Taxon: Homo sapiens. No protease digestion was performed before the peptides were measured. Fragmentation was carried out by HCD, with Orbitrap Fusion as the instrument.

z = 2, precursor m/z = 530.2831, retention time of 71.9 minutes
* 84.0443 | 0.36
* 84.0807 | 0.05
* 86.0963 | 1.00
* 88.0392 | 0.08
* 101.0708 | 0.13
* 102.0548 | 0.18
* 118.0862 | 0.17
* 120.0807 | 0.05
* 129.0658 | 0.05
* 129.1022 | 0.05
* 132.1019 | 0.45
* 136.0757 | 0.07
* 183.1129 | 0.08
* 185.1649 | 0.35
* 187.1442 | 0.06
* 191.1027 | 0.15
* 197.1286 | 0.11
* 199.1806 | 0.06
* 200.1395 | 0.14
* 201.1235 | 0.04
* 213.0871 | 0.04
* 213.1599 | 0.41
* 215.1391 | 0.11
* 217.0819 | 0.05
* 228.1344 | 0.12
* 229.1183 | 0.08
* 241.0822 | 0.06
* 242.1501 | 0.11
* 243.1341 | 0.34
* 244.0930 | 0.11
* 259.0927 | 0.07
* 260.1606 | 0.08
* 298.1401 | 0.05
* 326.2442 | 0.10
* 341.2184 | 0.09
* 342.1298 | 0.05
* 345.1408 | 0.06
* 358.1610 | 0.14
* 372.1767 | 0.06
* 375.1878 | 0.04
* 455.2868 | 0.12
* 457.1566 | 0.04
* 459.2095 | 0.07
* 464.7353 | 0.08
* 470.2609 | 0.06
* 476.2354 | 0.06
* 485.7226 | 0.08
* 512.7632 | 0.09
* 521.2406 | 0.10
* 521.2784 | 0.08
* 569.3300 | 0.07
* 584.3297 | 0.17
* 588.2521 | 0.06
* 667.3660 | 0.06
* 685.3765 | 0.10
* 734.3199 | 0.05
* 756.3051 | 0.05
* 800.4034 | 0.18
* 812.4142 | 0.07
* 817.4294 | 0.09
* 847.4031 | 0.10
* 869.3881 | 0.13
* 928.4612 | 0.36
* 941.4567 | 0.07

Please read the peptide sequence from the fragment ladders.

The precursor is at m/z 530.2831, its charge is 2+, and its neutral mass is 1058.552 Da.

y ions read from the C-terminal end; the starting point is water plus a proton (19.018):
y1 132.1019: +113.0841 = L/I
y2 260.1606: +128.0587 = Q
y3 375.1878: +115.0272 = D
y4 476.2354: +101.0476 = T
y6 734.3199: +258.0845 = maybe E + E
y7 847.4031: +113.0832 = L/I
The last y ion falls 212.16 short of MH+, which corresponds to tentatively L/I + V, order unknown

b ladder, read from the N-terminal end, beginning with a proton (1.007):
b2 213.1599: +212.1526 = tentatively L/I + V, order unknown
b3 326.2442: +113.0843 = L/I
b4 455.2868: +129.0426 = E
b5 584.3297: +129.0429 = E
b6 685.3765: +101.0468 = T
b7 800.4034: +115.0269 = D
b8 928.4612: +128.0578 = Q
Remaining mass between the last b ion and MH+ - H2O: 113.09 = L/I

Sequence with mass gaps: <gap 212.1526>LEETDQL. Mass does not tell L from I, so L stands for either.

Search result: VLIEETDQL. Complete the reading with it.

- VL: calculated 212.152, observed 212.1526
The whole peptide comes to 1058.550 Da, against 1058.552 measured.

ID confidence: 0.99
Annotation: 84.0443 [Imm-E-H2O], 86.0963 [Imm-L/I], 88.0392 [Imm-D], 101.0708 [Imm-Q], 102.0548 [Imm-E], 132.1019 [y1], 185.1649 [a2], 213.1599 [b2], 217.0819 [int. TD], 241.0822 [int. EE-H2O], 242.1501 [y2-H2O], 243.1341 [y2-NH3], 244.0930 [int. DQ], 259.0927 [int. EE], 260.1606 [y2], 326.2442 [b3], 345.1408 [int. TDQ], 358.1610 [y3-NH3], 372.1767 [int. IEE], 375.1878 [y3], 455.2868 [b4], 459.2095 [y4-NH3], 476.2354 [y4], 521.2784 [precursor-H2O^2+], 584.3297 [b5], 588.2521 [y5-NH3], 667.3660 [b6-H2O], 685.3765 [b6], 734.3199 [y6], 800.4034 [b7], 847.4031 [y7], 928.4612 [b8]
Further peaks fit a co-eluting peptide: NLIEVNEEV [z=2] - 118.0862 [y1], 228.1344 [b2], 341.2184 [b3], 470.2609 [b4], 569.3300 [b5], 812.4142 [b7], 941.4567 [b8]